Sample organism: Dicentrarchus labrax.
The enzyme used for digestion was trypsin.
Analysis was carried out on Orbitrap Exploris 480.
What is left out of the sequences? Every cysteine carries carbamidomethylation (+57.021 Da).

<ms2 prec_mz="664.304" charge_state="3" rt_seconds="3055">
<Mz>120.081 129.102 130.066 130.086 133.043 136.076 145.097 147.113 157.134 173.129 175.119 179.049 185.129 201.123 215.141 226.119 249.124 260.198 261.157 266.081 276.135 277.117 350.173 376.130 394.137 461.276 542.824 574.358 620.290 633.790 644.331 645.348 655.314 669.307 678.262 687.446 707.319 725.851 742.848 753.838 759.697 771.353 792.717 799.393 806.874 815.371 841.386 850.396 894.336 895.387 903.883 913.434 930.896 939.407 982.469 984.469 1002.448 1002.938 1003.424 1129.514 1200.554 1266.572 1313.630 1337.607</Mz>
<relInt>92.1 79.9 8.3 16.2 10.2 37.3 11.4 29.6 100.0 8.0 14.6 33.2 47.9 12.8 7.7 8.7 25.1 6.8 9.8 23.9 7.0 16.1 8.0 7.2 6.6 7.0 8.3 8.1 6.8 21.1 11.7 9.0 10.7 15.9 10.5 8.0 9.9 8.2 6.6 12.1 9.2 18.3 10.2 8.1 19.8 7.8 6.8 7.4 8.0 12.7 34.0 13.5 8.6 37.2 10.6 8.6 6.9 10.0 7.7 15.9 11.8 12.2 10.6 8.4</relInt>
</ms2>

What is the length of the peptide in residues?
Its length is 17 residues.

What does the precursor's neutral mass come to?
(m/z − 1.00728) × 3 = 1989.890 Da.

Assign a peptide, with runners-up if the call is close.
{"LAGQDLRDIDSEHFQSC": "99%"}

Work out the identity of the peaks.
{"imm. F": 120.081, "imm. C(cam)": 133.043, "a2": 157.134, "y1": 179.049, "b2": 185.129, "y2": 266.081, "FQ internal": 276.135, "y3-H2O": 376.130, "y3": 394.137, "y5": 678.262, "b13 2+": 725.851, "y12 2+": 753.838, "b14 2+": 799.393, "y7": 894.336, "y15-NH3 2+": 895.387, "y15 2+": 903.883, "y16-NH3 2+": 930.896, "y16 2+": 939.407, "b12": 1313.630}